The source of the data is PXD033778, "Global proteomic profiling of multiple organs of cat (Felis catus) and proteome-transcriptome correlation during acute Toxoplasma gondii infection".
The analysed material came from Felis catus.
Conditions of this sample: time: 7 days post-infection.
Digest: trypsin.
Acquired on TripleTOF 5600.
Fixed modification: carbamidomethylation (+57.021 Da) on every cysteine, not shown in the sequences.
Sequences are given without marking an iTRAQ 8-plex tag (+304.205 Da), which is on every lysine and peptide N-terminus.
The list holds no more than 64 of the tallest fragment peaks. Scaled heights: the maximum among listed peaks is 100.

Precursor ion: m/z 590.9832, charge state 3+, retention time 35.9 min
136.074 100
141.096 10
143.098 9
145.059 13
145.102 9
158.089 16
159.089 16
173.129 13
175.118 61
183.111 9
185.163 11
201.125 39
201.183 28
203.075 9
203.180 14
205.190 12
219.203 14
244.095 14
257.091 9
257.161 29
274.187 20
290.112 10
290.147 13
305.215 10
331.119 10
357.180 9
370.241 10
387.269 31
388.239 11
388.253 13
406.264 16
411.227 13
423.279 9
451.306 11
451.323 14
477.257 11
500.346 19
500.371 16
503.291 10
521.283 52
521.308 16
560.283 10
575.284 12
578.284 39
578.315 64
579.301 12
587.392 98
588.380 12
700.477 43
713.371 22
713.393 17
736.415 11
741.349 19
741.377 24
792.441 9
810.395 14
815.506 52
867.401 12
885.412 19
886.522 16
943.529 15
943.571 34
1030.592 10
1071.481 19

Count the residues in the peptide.
A total of 14 residues.

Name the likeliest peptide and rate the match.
{"TDGYSGADISIIVR": "99%"}

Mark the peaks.
175.12 [y1], 274.19 [y2], 387.27 [y3], 500.35 [y4], 587.39 [y5], 700.48 [y6], 815.51 [y7], 886.52 [y8], 943.57 [y9], 1030.59 [y10], 406.26 [b1], 521.28 [b2], 578.32 [b3], 741.38 [b4], 885.41 [b6], 1071.48 [b8], 257.16 [y2-NH3], 370.24 [y3-NH3], 810.40 [b5-H2O], 867.40 [b6-H2O], 145.06 [internal SG], 173.13 [internal IS-CO], 201.13 [internal IS], 244.10 [internal GAD], 357.18 [internal GADI], 136.07 [Imm-Y], 305.22 [tag ion]

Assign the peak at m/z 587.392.
You are looking at y5 at m/z 587.392, which corresponds to the last 5 residues (SIIVR), charge 1+.

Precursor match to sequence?
The theoretical m/z is 590.9895, which gives an error of -10.6 ppm.

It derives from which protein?
vesicle-fusing ATPase (VPS4B, A0ABI7X8V3), residues 396 to 409.

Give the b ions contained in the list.
b1, b2, b3, b4, b6 and b8.